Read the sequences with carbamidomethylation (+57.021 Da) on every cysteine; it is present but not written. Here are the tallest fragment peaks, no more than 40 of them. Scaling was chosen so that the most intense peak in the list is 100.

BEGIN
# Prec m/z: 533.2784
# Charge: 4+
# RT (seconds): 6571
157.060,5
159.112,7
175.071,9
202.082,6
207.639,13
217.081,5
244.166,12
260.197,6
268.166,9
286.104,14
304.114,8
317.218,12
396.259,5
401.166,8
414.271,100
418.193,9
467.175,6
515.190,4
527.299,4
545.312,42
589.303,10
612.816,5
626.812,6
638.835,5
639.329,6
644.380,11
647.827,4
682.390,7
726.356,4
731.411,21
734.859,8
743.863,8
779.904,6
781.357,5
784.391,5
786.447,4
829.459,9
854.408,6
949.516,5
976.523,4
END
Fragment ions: y2 = 260.197; y3 = 317.218; y3^2+ = 159.112; y4 = 414.271; y4^2+ = 207.639; y5 = 545.312; y6 = 644.380; y7 = 731.411; b2 = 175.071; b3 = 304.114; b4 = 467.175; b6 = 781.357; b10^2+ = 626.812; b12^2+ = 743.863; y4-18 = 396.259; b2-18 = 157.060; b3-18 = 286.104; b12-18^2+ = 734.859; b13-18^2+ = 784.391; internal SE = 217.081; internal PGL = 268.166
Ranked matches:
  SSEYKWKETLFSVMPGLK	confident
Elemental formula: C99H152N22O28S
Theoretical neutral mass: 2129.0867 Da
Bond coverage: 11 of 17
Neutral mass: 2129.084 Da
Likely also present: FKSEFSQVSNFFTHSLPK/4 at m/z 533.27, with y2 = 244.166; y6 = 682.390; y7 = 829.459; b7 = 854.408; y8 = 976.523

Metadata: Organism of origin: Macaca mulatta. Recorded for this sample: material: depleted plasma; health: cortical injury of primary motor cortex; time: 14 days after injury (before second infusion). Digestion enzyme: trypsin. Tandem mass spectra were obtained on Orbitrap Fusion Lumos by means of HCD fragmentation.